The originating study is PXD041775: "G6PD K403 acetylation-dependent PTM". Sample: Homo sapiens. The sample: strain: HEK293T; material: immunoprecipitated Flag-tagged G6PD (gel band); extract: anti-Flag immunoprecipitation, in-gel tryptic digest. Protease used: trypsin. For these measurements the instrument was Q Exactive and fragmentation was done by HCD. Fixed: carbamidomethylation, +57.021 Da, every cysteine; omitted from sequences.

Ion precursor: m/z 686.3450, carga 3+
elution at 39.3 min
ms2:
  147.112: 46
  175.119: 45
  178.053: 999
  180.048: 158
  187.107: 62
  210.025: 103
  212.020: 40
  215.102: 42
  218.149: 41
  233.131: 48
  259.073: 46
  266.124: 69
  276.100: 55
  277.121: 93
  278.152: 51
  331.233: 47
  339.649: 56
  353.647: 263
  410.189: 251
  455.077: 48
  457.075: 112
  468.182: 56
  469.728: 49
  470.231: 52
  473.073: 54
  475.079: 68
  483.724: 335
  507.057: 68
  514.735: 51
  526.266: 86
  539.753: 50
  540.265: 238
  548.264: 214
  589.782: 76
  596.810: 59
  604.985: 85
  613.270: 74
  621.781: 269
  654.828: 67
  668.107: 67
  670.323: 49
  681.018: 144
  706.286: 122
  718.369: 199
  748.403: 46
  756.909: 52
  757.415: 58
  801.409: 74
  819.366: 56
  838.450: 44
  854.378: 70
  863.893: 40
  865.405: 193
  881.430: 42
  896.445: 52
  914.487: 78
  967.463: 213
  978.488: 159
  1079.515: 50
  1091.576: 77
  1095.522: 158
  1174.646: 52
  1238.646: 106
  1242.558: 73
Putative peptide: HQSDTHIFIIM[Oxidation]GASGDLAK
Chance of being right: 99%
Modifications: oxidation on M11 | Molecular formula: C89H141N25O29S | Error: +4.1 ppm | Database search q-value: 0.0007 | Taxon: Homo sapiens | Termini: one end was not made by the enzyme | Order not shown by the fragments: H1-Q2, S3-D4, T5-H6, G12-D16
Annotation: 147.112 -> y(1); 218.149 -> y(2); 331.233 -> y(3); 718.369 -> y(8); 865.405 -> y(9); 978.488 -> y(10); 1091.576 -> y(11); 1238.646 -> y(12); 896.445 -> y(17)^2; 266.124 -> b(2); 468.182 -> b(4); 706.286 -> b(6); 353.647 -> b(6)^2; 819.366 -> b(7); 410.189 -> b(7)^2; 483.724 -> b(8)^2; 1079.515 -> b(9); 540.265 -> b(9)^2; 596.810 -> b(10)^2; 670.323 -> b(11)^2; 863.893 -> b(16)^2; 801.409 -> y(9)-CH4SO; 914.487 -> y(10)-CH4SO; 1174.646 -> y(12)-CH4SO; 276.100 -> int(M[Oxidation]GA)